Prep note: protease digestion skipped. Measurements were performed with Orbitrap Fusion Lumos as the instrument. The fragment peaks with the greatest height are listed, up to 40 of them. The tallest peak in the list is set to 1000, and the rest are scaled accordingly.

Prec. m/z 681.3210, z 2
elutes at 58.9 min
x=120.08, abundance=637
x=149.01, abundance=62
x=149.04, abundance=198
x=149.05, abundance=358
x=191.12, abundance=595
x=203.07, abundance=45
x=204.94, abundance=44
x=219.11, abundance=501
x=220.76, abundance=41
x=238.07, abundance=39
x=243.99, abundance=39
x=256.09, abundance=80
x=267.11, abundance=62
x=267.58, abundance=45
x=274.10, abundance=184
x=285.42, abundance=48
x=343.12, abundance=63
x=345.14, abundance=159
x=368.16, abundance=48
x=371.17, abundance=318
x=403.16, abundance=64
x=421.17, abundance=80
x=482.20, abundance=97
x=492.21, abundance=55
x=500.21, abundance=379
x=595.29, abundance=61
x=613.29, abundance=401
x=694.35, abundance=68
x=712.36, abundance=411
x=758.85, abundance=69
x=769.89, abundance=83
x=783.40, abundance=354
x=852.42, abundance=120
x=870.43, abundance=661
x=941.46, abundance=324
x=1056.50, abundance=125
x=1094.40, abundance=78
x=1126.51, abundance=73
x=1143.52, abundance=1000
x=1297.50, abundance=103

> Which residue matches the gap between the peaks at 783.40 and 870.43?
Subtraction gives 87.03, which matches the residue mass of serine (S) (87.03).

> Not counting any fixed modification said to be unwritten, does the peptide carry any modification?
No, nothing to report.

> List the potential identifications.
FASDASAVIEHTN
Match confidence: 99%

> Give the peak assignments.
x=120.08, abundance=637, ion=imm. F
x=149.01, abundance=62, ion=unknown
x=149.04, abundance=198, ion=unknown
x=149.05, abundance=358, ion=unknown
x=191.12, abundance=595, ion=a2
x=203.07, abundance=45, ion=SD internal
x=204.94, abundance=44, ion=unknown
x=219.11, abundance=501, ion=b2
x=220.76, abundance=41, ion=unknown
x=238.07, abundance=39, ion=unknown
x=243.99, abundance=39, ion=unknown
x=256.09, abundance=80, ion=ASD-H2O internal
x=267.11, abundance=62, ion=EH internal
x=267.58, abundance=45, ion=unknown
x=274.10, abundance=184, ion=ASD internal
x=285.42, abundance=48, ion=unknown
x=343.12, abundance=63, ion=unknown
x=345.14, abundance=159, ion=ASDA internal
x=368.16, abundance=48, ion=unknown
x=371.17, abundance=318, ion=y3
x=403.16, abundance=64, ion=b4-H2O
x=421.17, abundance=80, ion=b4
x=482.20, abundance=97, ion=y4-H2O
x=492.21, abundance=55, ion=b5
x=500.21, abundance=379, ion=y4
x=595.29, abundance=61, ion=y5-H2O
x=613.29, abundance=401, ion=y5
x=694.35, abundance=68, ion=y6-H2O
x=712.36, abundance=411, ion=y6
x=758.85, abundance=69, ion=unknown
x=769.89, abundance=83, ion=unknown
x=783.40, abundance=354, ion=y7
x=852.42, abundance=120, ion=y8-H2O
x=870.43, abundance=661, ion=y8
x=941.46, abundance=324, ion=y9
x=1056.50, abundance=125, ion=y10
x=1094.40, abundance=78, ion=unknown
x=1126.51, abundance=73, ion=y11-NH3
x=1143.52, abundance=1000, ion=y11
x=1297.50, abundance=103, ion=unknown

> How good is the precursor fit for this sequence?
Theoretical m/z = 681.3202, thus error = +1.1 ppm.

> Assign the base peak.
Peak at m/z 1143.52, assigned y11: the last 11 residues (SDASAVIEHTN), charge 1+.